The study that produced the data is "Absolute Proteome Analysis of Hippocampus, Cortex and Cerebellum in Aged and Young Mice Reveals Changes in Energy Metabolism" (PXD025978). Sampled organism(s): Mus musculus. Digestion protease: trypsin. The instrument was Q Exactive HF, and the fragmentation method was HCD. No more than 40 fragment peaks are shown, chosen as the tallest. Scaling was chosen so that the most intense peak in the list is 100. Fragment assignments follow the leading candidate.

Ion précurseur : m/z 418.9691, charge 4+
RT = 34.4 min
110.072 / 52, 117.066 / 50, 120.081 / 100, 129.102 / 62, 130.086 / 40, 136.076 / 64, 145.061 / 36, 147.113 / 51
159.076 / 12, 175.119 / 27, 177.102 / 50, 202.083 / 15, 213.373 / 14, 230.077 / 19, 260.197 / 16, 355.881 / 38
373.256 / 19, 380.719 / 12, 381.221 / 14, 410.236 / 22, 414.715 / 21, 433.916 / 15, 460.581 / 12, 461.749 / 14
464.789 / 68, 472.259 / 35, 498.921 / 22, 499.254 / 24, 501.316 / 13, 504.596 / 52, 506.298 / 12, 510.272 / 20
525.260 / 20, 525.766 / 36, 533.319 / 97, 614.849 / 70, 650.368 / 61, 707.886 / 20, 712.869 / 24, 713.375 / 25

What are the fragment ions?
175.119,y(1) +R
373.256,y(3) +VV
501.316,y(4) +Q
464.789,y(8)^2
533.319,y(9)^2 +H
355.881,y(9)^3
614.849,y(10)^2 +Y
410.236,y(10)^3
650.368,y(11)^2 +A
433.916,y(11)^3
707.886,y(12)^2 +D
472.259,y(12)^3
510.272,y(13)^3 +N
145.061,b(2) +GS
117.066,a(2)
414.715,prec-NH3^4
202.083,int SN
230.077,int ND
110.072,immonium H
136.076,immonium Y

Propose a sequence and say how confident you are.
GSNDAYHSRAIQVVR [secure]

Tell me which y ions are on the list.
y1, y3, y4, y8, y9, y10, y11, y12 and y13.

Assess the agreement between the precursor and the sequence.
The calculated m/z comes out at 418.9683, for an error of +1.9 ppm.